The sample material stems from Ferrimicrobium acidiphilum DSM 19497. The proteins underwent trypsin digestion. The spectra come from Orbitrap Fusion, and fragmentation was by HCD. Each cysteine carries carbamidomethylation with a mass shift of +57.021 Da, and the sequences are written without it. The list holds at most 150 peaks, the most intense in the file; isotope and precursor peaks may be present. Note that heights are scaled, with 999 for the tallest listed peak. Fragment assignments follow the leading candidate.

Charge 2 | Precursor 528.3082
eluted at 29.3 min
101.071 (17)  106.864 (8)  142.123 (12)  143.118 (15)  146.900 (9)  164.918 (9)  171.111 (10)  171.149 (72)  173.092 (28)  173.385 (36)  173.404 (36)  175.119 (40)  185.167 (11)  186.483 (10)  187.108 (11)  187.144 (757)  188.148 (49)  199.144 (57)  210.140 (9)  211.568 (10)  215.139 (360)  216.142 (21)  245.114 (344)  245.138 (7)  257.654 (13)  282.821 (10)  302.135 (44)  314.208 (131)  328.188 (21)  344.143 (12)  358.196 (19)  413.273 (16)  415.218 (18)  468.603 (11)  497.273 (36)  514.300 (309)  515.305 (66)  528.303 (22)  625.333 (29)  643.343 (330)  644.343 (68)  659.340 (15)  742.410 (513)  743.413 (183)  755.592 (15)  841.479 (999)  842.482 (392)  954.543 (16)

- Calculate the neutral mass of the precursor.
  1054.602 Da, which is the difference m/z − 1.00728 multiplied by 2.

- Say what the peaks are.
    175.119 y1
  514.300 y4
  257.654 y4(2+)
  643.343 y5
  742.410 y6
  841.479 y7
  215.139 b2
  314.208 b3
  413.273 b4
  497.273 y4-17
  625.333 y5-18
  187.144 a2
  171.149 internal-VV-28
  199.144 internal-VV
  328.188 internal-VVE
  188.148 a2 isotope
  216.142 b2 isotope
  515.305 y4 isotope
  644.343 y5 isotope
  743.413 y6 isotope
  842.482 y7 isotope

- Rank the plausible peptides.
  1. TIVVEPLER (99%)

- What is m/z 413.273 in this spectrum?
  m/z: 413.273 | Ion: b4 | Description: the first 4 residues (TIVV), charge 1+

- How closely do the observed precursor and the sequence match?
  From the calculated m/z, 528.3084, an error of -0.4 ppm follows.

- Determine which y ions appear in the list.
  y1, y4, y5, y6 and y7.